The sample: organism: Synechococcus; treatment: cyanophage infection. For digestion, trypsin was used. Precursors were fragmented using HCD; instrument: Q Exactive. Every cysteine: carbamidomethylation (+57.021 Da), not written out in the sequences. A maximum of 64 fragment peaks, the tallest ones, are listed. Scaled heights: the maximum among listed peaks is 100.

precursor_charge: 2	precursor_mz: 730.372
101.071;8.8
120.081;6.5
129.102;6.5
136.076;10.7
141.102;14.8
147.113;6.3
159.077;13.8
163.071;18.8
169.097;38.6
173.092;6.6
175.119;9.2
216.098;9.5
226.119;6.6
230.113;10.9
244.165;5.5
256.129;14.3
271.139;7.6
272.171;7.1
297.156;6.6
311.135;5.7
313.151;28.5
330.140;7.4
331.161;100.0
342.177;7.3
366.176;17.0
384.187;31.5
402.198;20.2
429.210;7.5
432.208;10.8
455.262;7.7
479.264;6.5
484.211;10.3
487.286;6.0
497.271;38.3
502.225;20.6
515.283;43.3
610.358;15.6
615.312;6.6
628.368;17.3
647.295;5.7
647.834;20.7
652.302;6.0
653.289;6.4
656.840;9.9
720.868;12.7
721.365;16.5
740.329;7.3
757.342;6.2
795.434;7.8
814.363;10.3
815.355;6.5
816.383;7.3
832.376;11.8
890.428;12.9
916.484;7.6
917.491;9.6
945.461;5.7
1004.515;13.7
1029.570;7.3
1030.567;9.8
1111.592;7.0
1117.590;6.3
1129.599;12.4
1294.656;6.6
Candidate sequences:
1. SAATALIGQTNTPASG, very strong
Elemental formula: C60H102N18O24
Calculated monoisotopic mass: 1458.7314 Da
Matched intensity: 61%
Bonds covered: 9 of 15
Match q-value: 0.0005
Order not fixed by the main ion series: S1-A2, G8-Q9, T10-N11, T12-A14, S15-G16
Fragment matches: 331.161 is b4, 515.283 is b6, 169.097 is internal PA, 497.271 is b6-H2O, 384.187 is b5-H2O, 313.151 is b4-H2O, 402.198 is b5, 163.071 is y2, 628.368 is b7, 721.365 is parent-H2O 2+, 610.358 is b7-H2O, 141.102 is internal PA-CO, 256.129 is internal PAS, 159.077 is b2, 832.376 is y9, 230.113 is b3, 432.208 is y5, 814.363 is y9-H2O, 216.098 is y3-H2O, 101.071 is imm Q, 795.434 is b9-H2O, 173.092 is internal AT, 815.355 is y9-NH3, 757.342 is y8-H2O, 487.286 is a6, 945.461 is y10, 647.295 is y7